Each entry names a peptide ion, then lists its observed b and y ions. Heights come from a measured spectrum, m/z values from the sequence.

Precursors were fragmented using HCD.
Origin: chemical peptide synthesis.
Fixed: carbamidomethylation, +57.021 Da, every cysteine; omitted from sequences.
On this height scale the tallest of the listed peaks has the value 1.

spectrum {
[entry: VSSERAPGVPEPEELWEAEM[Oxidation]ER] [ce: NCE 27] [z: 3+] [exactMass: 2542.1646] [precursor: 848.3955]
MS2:
[175.119,0.09] (y1)
[187.108,0.03] (b2)
[364.190,0.04] (b7++)
[442.235,0.04] (b9++)
[451.197,0.05] (y3)
[490.762,0.05] (b10++)
[555.283,0.05] (b11++)
[559.283,0.04] (b5)
[580.240,0.10] (y4)
[630.321,0.10] (b6)
[651.277,0.30] (y5)
[668.331,0.04] (b13++)
[717.814,0.52] (y11++)
[732.852,0.12] (b14++)
[780.319,0.33] (y6)
[784.395,0.17] (b8)
[789.394,0.10] (b15++)
[830.862,0.23] (y13++)
[882.434,0.07] (b16++)
[883.463,1.00] (b9)
[946.955,0.14] (b17++)
[966.399,0.46] (y7)
[980.516,0.09] (b10)
[982.473,0.07] (b18++)
[1079.483,0.13] (y8)
[1109.559,0.51] (b11)
[1208.525,0.13] (y9)
[1434.621,0.20] (y11)
[1577.781,0.08] (b15)
}

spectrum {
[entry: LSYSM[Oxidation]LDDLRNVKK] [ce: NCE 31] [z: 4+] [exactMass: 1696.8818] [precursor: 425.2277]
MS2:
[147.113,0.86] (y1)
[201.123,0.44] (b2)
[253.173,0.05] (y6+++)
[275.208,0.21] (y2)
[379.256,1.00] (y6++)
[436.769,0.44] (y7++)
[451.219,0.15] (b4)
[494.283,0.85] (y8++)
[550.825,0.70] (y9++)
[624.342,0.23] (y10++)
[667.858,0.89] (y11++)
[757.504,0.10] (y6)
[872.531,0.06] (y7)
[987.558,0.07] (y8)
[1100.642,0.08] (y9)
}

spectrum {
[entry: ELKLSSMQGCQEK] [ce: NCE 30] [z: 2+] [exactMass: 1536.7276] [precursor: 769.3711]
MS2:
[147.113,0.11] (y1)
[371.229,0.07] (b3)
[484.313,0.28] (b4)
[564.245,0.05] (y4)
[571.345,0.06] (b5)
[621.266,0.26] (y5)
[648.308,0.53] (y11++)
[704.850,0.17] (y12++)
[749.325,0.11] (y6)
[880.365,0.12] (y7)
[967.397,0.30] (y8)
[1054.429,1.00] (y9)
[1167.513,0.54] (y10)
[1295.608,0.13] (y11)
}

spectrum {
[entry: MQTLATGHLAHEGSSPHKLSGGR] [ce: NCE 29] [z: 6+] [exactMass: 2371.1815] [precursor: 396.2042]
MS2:
[175.119,0.13] (y1)
[232.140,0.04] (y2)
[260.106,0.23] (b2)
[284.500,0.03] (y8+++)
[289.162,0.16] (y3)
[361.154,0.15] (b3)
[376.194,0.70] (y4)
[377.720,0.16] (y7++)
[426.246,0.22] (y8++)
[450.229,0.14] (y13+++)
[469.762,0.05] (y9++)
[473.908,0.08] (y14+++)
[474.238,0.05] (b4)
[489.278,1.00] (y5)
[511.602,0.07] (y15+++)
[513.278,0.04] (y10++)
[541.789,0.27] (y11++)
[557.289,0.15] (y16+++)
[576.296,0.21] (y17+++)
[606.310,0.26] (y12++)
[609.978,0.11] (y18+++)
[617.373,0.44] (y6)
[633.658,0.09] (y19+++)
[646.323,0.03] (b6)
[674.839,0.24] (y13++)
[710.358,0.18] (y14++)
[754.432,0.09] (y7)
[766.900,0.04] (y15++)
[851.485,0.08] (y8)
[938.517,0.03] (y9)
[1082.570,0.07] (y11)
[1211.613,0.05] (y12)
}

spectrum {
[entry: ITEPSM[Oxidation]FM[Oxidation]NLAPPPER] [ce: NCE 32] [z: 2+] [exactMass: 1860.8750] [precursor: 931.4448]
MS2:
[175.119,0.07] (y1)
[215.139,0.02] (b2)
[401.214,0.05] (y3)
[498.267,0.15] (y4)
[595.320,1.00] (y5)
[666.357,0.20] (y6)
[759.858,0.11] (y13++)
[779.441,0.05] (y7)
[893.484,0.09] (y8)
[1040.519,0.04] (y9)
[1083.448,0.02] (b9)
[1187.588,0.05] (y10)
[1196.533,0.01] (b10)
[1267.570,0.01] (b11)
[1334.623,0.01] (y11)
[1421.655,0.01] (y12)
[1518.708,0.02] (y13)
}